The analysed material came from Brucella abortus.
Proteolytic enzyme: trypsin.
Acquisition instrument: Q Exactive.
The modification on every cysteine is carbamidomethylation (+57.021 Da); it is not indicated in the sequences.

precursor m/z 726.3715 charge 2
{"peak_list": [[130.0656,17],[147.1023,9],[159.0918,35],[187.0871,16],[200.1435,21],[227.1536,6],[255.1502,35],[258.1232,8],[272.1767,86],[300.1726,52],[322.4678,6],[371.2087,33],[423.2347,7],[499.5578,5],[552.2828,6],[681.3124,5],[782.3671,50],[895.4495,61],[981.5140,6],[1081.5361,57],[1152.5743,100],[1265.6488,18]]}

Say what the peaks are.
mz,ion
159.0918,immonium W
258.1232,internal AW
272.1767,a2
300.1726,b2
371.2087,b3
423.2347,y3
552.2828,y4
681.3124,y5
782.3671,y6
895.4495,y7
1081.5361,y8
1152.5743,y9
1265.6488,y10

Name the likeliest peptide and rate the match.
WLAWLTEEFTR - secure

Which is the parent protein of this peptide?
Histidinol-phosphate aminotransferase (hisC, Q57AR7), residues 282 to 292.

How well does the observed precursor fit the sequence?
The m/z calculates to 726.3695, so the error is +2.7 ppm.

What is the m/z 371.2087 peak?
mz=371.2087; ion=b3; description=the first 3 residues (WLA), charge 1+

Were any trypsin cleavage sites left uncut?
None present.